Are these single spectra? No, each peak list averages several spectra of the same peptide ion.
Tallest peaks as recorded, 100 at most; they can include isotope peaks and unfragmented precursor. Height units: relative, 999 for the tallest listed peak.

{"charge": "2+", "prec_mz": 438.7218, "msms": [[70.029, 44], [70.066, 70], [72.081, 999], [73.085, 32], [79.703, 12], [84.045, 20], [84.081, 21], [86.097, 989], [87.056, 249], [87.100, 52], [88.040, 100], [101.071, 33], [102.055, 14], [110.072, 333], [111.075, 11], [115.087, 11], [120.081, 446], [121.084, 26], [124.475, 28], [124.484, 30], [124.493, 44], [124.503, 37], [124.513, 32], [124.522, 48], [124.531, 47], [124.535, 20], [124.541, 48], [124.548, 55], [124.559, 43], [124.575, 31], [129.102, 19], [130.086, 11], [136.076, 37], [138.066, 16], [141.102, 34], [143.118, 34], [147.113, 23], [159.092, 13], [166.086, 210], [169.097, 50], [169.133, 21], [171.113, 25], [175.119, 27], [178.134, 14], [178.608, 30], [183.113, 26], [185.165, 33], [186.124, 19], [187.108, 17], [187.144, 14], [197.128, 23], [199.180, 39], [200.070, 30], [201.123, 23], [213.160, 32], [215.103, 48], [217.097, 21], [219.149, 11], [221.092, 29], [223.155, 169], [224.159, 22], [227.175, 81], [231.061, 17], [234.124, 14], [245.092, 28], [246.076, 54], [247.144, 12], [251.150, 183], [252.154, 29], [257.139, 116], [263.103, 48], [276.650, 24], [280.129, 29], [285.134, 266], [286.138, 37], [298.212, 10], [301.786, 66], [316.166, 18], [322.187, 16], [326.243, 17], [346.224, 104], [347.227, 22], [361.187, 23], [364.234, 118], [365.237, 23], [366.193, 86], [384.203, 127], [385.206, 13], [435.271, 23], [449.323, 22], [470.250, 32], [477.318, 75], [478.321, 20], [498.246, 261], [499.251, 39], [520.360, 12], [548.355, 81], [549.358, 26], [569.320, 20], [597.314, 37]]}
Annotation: 166.086 = y1, 280.129 = y2, 285.134 = b2, 384.203 = b3, 498.246 = b4, 597.314 = b5, 263.103 = y2-NH3, 361.187 = y3-H2O, 366.193 = b3-H2O, 257.139 = a2, 470.250 = a4, 569.320 = a5, 219.149 = internal-FV-CO, 247.144 = internal-FV, 72.081 = V immonium, 87.056 = N immonium, 110.072 = H immonium, 120.081 = F immonium, 73.085 = V immonium M+1, 111.075 = H immonium M+1, 121.084 = F immonium M+1, 286.138 = b2 M+1, 385.206 = b3 M+1, 499.251 = b4 M+1
Proposed sequence: HFVNVNF [very high]
Mods: none
Formula: C42H57N11O10
Calculated monoisotopic mass: 875.4290 Da
Backbone bonds with an ion: 5 of 6
From protein: Periplasmic trehalase (treA, P13482)
Position in protein: 92-98

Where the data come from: The sample was obtained from Escherichia coli. Peptide fragmentation: HCD.